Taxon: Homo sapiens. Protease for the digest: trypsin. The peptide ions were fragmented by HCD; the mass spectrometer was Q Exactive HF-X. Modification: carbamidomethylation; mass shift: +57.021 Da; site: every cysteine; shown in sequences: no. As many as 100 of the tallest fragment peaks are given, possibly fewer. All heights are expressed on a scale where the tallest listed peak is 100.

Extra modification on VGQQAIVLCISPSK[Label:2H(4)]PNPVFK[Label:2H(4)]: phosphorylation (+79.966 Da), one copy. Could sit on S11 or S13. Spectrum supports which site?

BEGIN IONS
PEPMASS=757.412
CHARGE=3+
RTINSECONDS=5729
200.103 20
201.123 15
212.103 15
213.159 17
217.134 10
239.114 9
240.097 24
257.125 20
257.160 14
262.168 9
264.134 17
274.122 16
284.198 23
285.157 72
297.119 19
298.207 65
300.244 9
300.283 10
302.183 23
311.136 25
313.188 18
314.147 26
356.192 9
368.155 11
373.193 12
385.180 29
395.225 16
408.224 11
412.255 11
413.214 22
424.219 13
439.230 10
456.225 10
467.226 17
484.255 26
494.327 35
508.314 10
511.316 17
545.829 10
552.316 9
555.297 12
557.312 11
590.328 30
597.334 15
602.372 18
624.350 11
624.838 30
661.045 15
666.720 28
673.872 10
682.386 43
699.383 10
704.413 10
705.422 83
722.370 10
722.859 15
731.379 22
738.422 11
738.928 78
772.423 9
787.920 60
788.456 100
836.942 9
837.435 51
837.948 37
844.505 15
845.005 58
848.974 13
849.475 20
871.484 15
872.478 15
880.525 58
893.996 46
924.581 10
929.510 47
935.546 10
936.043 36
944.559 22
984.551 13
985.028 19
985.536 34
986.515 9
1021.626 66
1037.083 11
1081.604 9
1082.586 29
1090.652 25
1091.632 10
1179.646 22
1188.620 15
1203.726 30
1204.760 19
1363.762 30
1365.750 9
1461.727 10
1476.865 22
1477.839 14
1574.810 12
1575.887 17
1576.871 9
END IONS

The modified residue is S11: VGQQAIVLCIS[Phospho]PSK[Label:2H(4)]PNPVFK[Label:2H(4)]. On the basis of y9²⁺ at 511.316, y8 at 924.581 and y9 at 1021.626, the site that fits is S11, not S13.

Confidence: very high
Peak assignments:
y2: 298.207
y4: 494.327
y6: 705.422
y8: 924.581
y9: 1021.626
y9²⁺: 511.316
y10: 1188.620
y12: 1461.727
y12²⁺: 731.379
y13: 1574.810
y13²⁺: 787.920
y14²⁺: 837.435
y15²⁺: 893.996
y16²⁺: 929.510
b3: 285.157
b4: 413.214
b5: 484.255
b6: 597.334
b10: 1082.586
y10-H3PO4: 1090.652
y10-H3PO4²⁺: 545.829
y11-H3PO4: 1203.726
y11-H3PO4²⁺: 602.372
y12-H3PO4: 1363.762
y12-H3PO4²⁺: 682.386
y12-H2O²⁺: 722.370
y12-NH3²⁺: 722.859
y13-H3PO4: 1476.865
y13-H3PO4²⁺: 738.928
y14-H3PO4: 1575.887
y14-H3PO4²⁺: 788.456
y15-H3PO4²⁺: 845.005
y16-H3PO4²⁺: 880.525
y17-H3PO4²⁺: 944.559
y17-H2O²⁺: 984.551
y17-NH3²⁺: 985.028
y19-H3PO4²⁺: 1037.083
b5-NH3: 467.226
a3: 257.160
int QA: 200.103
int PN: 212.103
int IV: 213.159
int QQ: 257.125
int LC: 274.122
int AIV: 284.198
int QAI: 313.188
int GQQ: 314.147
int VLC: 373.193
int GQQA: 385.180
int PNPV: 408.224
int QAIV: 412.255
y17-NH3²⁺+i: 985.536